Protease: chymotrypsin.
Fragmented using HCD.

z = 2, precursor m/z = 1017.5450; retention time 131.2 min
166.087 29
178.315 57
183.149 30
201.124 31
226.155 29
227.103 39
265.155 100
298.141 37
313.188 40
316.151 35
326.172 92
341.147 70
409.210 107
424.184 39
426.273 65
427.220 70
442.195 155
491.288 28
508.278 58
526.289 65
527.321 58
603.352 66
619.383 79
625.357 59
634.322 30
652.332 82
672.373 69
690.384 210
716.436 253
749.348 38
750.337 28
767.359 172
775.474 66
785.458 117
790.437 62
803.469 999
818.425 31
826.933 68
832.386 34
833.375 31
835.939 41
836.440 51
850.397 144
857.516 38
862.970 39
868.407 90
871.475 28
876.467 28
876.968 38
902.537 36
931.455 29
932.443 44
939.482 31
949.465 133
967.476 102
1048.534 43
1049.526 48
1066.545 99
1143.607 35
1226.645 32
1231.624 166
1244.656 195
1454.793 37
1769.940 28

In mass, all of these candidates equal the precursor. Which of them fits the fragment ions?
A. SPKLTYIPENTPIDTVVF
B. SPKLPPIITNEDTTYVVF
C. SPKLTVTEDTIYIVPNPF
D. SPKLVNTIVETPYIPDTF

It is A, SPKLTYIPENTPIDTVVF.

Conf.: 99%
Matched peaks:
ion	m/z
b_7	803.469
internal PKLTYI	716.436
b_6	690.384
b_11	1244.656
y_11	1231.624
internal PENT	442.195
b_7-H2O	785.458
y_2	265.155
internal PID	326.172
internal PENTPI	652.332
internal TPID	427.220
internal PEN	341.147
b_6-H2O	672.373
b_15-H2O²⁺	826.933
internal PKLTY	603.352
a_7	775.474
b_4	426.273
internal PIDTV	526.289
y_7	790.437
internal PIDTVV	625.357
b_5	527.321
b_15²⁺ iso1	836.440
b_15²⁺	835.939
b_3	313.188
internal PE	227.103
b_16-H2O²⁺ iso1	876.968
b_13	1454.793
internal DTV-H2O	298.141
internal DTV	316.151
b_10	1143.607
b_11-H2O	1226.645
internal TV	201.124
y_1	166.087
internal PK	226.155
b_16-H2O²⁺	876.467
b_16	1769.940
internal LTYI	491.288